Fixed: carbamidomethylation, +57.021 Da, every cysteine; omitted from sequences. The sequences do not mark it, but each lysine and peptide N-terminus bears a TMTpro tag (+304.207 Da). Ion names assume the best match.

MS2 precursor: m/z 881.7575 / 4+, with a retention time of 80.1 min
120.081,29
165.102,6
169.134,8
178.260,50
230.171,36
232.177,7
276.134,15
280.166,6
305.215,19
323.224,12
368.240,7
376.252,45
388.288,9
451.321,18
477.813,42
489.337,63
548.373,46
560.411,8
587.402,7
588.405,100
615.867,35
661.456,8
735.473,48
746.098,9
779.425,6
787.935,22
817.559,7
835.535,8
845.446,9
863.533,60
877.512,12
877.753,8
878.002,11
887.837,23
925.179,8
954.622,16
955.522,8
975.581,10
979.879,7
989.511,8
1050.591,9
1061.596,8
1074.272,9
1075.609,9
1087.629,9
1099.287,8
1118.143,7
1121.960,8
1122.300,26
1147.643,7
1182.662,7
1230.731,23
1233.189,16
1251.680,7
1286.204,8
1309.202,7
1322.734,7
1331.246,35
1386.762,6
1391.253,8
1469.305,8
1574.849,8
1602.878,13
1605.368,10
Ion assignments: 451.321 y1 +K; 548.373 y2 +P; 661.456 y3 +I; 817.559 y4 +R; 954.622 y5 +H; 477.813 y5++; 1230.731 y7 +FE; 615.867 y7++; 1574.849 y10 +QTD; 787.935 y10++; 845.446 y11++ +D; 1061.596 y12++ +K; 1118.143 y13++ +L; 1182.662 y14++ +E; 1233.189 y15++ +T; 1331.246 y17++ +PV; 887.837 y17+++; 376.252 b1 +A; 489.337 b2 +L; 588.405 b3 +V; 735.473 b4 +F; 863.533 b5 +Q; 975.581 b12++; 1147.643 b15++ +QTD; 779.425 y10-NH3++; 1322.734 y17-NH3++; 1386.762 y18-NH3++; 560.411 a3; 835.535 a5; 276.134 internal FQ; 120.081 imm(F); 305.215 tag ion
Putative IDs:
* ALVFQPVTELKDQTDFEHRIPK | 99%
Modified residues: only the fixed ones | Calculated mass: 3523.0020 Da | Backbone bonds with an ion: 17 of 21 | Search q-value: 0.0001 | Organism: Mus musculus | Precursor neutral mass: 3523.001 Da | Residues whose order the peaks leave open: P6-V7, Q13-D15, F16-E17

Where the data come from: The analysed material came from Mus musculus. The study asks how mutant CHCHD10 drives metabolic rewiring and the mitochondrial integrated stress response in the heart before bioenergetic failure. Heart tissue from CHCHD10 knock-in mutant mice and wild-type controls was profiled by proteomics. Experimental condition: material: heart. Proteolysis was carried out with trypsin. These are HCD spectra acquired on Orbitrap Fusion Lumos.